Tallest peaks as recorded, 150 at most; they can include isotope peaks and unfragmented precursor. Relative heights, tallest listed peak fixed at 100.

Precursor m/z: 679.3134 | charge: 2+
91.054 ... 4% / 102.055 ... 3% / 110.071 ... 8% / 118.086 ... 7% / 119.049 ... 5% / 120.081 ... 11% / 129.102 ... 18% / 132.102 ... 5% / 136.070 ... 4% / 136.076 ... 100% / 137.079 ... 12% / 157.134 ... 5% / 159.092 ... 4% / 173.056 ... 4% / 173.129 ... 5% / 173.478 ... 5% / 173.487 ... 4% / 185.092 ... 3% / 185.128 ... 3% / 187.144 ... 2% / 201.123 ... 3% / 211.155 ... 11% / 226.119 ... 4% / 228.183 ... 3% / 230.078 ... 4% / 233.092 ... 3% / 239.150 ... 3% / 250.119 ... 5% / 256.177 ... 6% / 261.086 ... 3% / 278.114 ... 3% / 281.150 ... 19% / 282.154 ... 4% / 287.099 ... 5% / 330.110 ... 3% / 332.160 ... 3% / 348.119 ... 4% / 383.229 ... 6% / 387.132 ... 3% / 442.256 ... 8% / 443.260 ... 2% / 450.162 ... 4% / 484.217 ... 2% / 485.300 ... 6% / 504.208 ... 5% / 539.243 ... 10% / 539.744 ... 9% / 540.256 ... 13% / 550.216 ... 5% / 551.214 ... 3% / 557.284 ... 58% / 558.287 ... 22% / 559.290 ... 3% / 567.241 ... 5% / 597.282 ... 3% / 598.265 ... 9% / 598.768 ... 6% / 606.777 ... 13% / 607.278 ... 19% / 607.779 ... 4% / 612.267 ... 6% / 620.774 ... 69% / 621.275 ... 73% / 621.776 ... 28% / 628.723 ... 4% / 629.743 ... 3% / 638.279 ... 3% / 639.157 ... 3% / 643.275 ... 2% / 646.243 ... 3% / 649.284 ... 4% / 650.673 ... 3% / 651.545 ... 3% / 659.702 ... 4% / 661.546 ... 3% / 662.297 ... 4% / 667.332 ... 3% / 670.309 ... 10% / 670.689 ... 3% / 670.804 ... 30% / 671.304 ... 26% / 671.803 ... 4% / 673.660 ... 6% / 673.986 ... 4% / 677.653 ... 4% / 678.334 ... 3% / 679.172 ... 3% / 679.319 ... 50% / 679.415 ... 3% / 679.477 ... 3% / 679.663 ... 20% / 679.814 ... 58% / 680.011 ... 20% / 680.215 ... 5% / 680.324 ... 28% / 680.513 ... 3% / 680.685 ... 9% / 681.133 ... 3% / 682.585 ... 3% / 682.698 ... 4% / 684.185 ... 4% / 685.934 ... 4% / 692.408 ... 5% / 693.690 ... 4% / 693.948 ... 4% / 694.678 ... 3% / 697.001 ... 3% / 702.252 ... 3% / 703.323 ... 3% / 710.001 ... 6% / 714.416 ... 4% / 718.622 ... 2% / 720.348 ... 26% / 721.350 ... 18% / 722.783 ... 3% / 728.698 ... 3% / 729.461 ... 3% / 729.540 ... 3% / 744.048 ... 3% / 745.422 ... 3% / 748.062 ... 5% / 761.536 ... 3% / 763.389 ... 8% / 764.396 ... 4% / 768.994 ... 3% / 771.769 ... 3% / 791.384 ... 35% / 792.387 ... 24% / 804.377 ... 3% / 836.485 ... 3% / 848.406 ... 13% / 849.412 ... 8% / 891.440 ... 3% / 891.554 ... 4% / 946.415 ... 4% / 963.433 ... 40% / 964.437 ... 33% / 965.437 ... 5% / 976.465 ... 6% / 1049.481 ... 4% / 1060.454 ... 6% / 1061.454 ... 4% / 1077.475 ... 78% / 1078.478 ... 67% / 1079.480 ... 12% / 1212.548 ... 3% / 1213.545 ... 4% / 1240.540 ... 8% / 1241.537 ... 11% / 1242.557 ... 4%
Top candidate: RVWDYAGDNYV - 99%
Elemental formula: C62H84N16O19
Error: +1.8 ppm
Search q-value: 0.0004
Protein: BRCA1-associated protein (BRAP, Q7Z569)
Protein positions: 364-374
Precursor neutral mass: 1356.612 Da
Explained peaks:
136.08,immonium Y
1077.48,b9
621.28,b10++ iso1
620.77,b10++
1078.48,b9 iso1
557.28,b4
963.43,b8
791.38,b6
964.44,b8 iso1
670.80,prec-NH3++
621.78,b10++ iso2
720.35,b5
671.30,prec-NH3++ iso1
792.39,b6 iso1
558.29,b4 iso1
281.15,y2
721.35,b5 iso1
848.41,b7
540.26,b4-NH3
137.08,immonium Y iso1
1079.48,b9 iso2
1241.54,b10 iso1
539.24,b9++
670.31,prec-H2O++
539.74,b9++ iso1
442.26,b3
763.39,a6
1240.54,b10
849.41,b7 iso1
118.09,y1
1060.45,b9-NH3
256.18,b2
550.22,y5-NH3
287.10,internal-GDN
965.44,b8 iso2
250.12,internal-NY-CO
567.24,y5
671.80,prec-NH3++ iso2
1049.48,a9
1061.45,b9-NH3 iso1
764.40,a6 iso1
450.16,internal-GDNY
230.08,internal-DN
946.42,b8-NH3
173.06,internal-GD
159.09,immonium W
282.15,y2 iso1
638.28,y6
703.32,b5-NH3
278.11,internal-NY
239.15,b2-NH3
228.18,a2
559.29,b4 iso2
551.21,y5-NH3 iso1
1212.55,a10
443.26,b3 iso1

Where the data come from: Species of origin: Homo sapiens. Sample conditions: run type: fraction series; strain: SK-N-MC expressing HLA-A*02:01; material: cells; health: Ewing sarcoma; treatment: interferon gamma; dose: 100 IU/mL; time: 24 h; extract: HLA class I peptides (bb7.2 immunoprecipitation); fraction: 10. Digestion enzyme: none used. Note that the data were acquired on Orbitrap Fusion with HCD fragmentation.